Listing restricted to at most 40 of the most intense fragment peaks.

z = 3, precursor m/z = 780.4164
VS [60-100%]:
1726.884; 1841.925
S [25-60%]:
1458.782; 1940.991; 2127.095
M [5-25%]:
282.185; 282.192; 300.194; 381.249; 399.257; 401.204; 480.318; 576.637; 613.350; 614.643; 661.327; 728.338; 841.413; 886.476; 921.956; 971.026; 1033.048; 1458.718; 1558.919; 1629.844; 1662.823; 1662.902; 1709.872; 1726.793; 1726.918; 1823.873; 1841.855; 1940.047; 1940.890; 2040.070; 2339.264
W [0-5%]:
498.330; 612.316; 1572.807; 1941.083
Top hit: LVSVVN(+0.98)PGNPSGAFIPKPM(+15.99)LER - fairly high, 90%
Modified residues: deamidation on N6 and oxidation on M19; Molecular formula: C105H171N27O31S; Measured neutral mass: 2338.227 Da; Order taken from the database: L1-V2, P10-I15, P16-K17, P18-R22
Matched peaks:
661.327,y5+
886.476,y7+
1458.782,y13+
1572.807,y14+
1629.844,y15+
1726.884,y16+
1841.925,y17+
1940.991,y18+
2040.070,y19+
2127.095,y20+
300.194,b3+
399.257,b4+
498.330,b5+
613.350,b6+
1662.902,y16-CH4SO+
1709.872,y16-NH3+
282.185,b3-H2O+
381.249,b4-H2O+
480.318,b5-H2O+
401.204,internal SVVN(+0.98)

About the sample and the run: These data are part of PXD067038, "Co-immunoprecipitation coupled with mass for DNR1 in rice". Organism of origin: Oryza sativa. Experimental condition: strain: Zhonghua 11; genotype: pAct::DNR1-Flag transgenic; treatment: anti-Flag co-immunoprecipitation of DNR1-Flag; extract: anti-Flag immunoprecipitate, gel band. The proteins had been digested by trypsin. MS/MS on autoflex, fragmentation by CID.